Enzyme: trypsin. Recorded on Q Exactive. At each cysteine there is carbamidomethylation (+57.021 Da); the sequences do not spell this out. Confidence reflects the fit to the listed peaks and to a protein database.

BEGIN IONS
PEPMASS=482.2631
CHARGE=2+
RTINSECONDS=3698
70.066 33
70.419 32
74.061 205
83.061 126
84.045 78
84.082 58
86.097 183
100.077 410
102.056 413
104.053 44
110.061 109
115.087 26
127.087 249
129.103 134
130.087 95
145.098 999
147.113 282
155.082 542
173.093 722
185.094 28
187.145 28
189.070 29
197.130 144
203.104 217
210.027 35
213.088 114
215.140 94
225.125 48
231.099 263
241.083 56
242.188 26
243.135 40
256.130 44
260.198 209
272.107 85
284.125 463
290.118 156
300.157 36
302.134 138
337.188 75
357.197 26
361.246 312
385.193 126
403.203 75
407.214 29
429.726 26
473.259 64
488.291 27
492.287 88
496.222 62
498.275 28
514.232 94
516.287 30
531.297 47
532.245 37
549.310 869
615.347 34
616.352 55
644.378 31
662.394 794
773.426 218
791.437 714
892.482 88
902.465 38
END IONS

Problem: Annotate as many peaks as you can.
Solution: 147.113 [y_1] | 260.198 [y_2] | 361.246 [y_3] | 492.287 [y_4] | 549.310 [y_5] | 662.394 [y_6] | 791.437 [y_7] | 892.482 [y_8] | 173.093 [b_2] | 302.134 [b_3] | 129.103 [y_1-H2O] | 130.087 [y_1-NH3] | 242.188 [y_2-H2O] | 531.297 [y_5-H2O] | 644.378 [y_6-H2O] | 773.426 [y_7-H2O] | 155.082 [b_2-H2O] | 284.125 [b_3-H2O] | 145.098 [a_2] | 473.259 [p-H2O²⁺] | 187.145 [int(TL-CO)] | 189.070 [int(GM)] | 197.130 [int(TL-H2O)] | 203.104 [int(TE-CO)] | 213.088 [int(TE-H2O)] | 215.140 [int(TL)] | 225.125 [int(EL-H2O)] | 231.099 [int(TE)] | 243.135 [int(EL)] | 272.107 [int(GMT-H2O)] | 290.118 [int(GMT)] | 300.157 [int(ELG)] | 403.203 [int(LGMT)] | 74.061 [immonium T] | 84.045 [immonium E-H2O] | 84.082 [immonium K-NH3] | 86.097 [immonium L/I] | 102.056 [immonium E] | 104.053 [immonium M]

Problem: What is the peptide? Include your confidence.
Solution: ATELGMTLK
Posterior probability: 99%

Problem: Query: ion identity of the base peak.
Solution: The annotation at m/z 145.098 is a_2, which stands for the first 2 residues (AT), charge 1+, minus CO.

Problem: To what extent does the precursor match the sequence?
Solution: Taking 482.2626 as the calculated m/z, the error equals +1.0 ppm.

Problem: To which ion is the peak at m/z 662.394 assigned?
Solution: m/z 662.394 is identified as y_6, representing the last 6 residues (LGMTLK), charge 1+.

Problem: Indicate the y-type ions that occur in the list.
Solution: y1, y2, y3, y4, y5, y6, y7 and y8.